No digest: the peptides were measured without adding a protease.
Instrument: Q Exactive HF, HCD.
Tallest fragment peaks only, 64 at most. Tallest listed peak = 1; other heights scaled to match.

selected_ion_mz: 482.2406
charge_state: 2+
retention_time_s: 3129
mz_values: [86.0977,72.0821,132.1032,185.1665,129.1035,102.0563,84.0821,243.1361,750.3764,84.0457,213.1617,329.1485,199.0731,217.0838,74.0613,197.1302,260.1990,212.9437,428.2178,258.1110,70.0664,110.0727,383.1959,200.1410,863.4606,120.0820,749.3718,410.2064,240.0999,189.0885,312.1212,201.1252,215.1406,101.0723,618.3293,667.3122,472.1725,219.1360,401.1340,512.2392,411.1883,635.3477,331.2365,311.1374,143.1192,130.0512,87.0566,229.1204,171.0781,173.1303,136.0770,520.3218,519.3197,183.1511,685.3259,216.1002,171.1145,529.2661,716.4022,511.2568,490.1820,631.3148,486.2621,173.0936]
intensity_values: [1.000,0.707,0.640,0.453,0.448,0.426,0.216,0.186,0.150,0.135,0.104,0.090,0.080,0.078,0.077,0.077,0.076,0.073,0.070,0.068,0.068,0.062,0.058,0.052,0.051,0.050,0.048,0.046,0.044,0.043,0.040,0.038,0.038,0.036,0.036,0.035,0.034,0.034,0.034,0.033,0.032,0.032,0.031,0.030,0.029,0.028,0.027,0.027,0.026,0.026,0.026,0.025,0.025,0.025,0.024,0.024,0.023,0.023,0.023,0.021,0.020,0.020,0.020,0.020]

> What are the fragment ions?
| m/z | ion |
|---|---|
| 132.1032 | y1 |
| 258.1110 | b2 |
| 329.1485 | b3 |
| 428.2178 | b4 |
| 529.2661 | b5 |
| 243.1361 | y2-H2O |
| 240.0999 | b2-H2O |
| 311.1374 | b3-H2O |
| 312.1212 | b3-NH3 |
| 410.2064 | b4-H2O |
| 411.1883 | b4-NH3 |
| 511.2568 | b5-H2O |
| 512.2392 | b5-NH3 |
| 685.3259 | b7-H2O |
| 101.0723 | a1 |
| 143.1192 | int AV-CO |
| 171.0781 | int TS-H2O |
| 171.1145 | int AV |
| 173.1303 | int VT-CO |
| 189.0885 | int TS |
| 199.0731 | int SE-H2O |
| 201.1252 | int VT |
| 217.0838 | int SE |
| 72.0821 | imm V |
| 74.0613 | imm T |
| 84.0457 | imm E-H2O |
| 86.0977 | imm L/I |
| 102.0563 | imm E |

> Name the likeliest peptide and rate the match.
1. QEAVTSSEL [99%]

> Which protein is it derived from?
GPI-anchor transamidase component PIGS (PIGS, Q96S52), residues 492 to 500.

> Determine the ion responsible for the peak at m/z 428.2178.
It is b4 at m/z 428.2178: the first 4 residues (QEAV), charge 1+.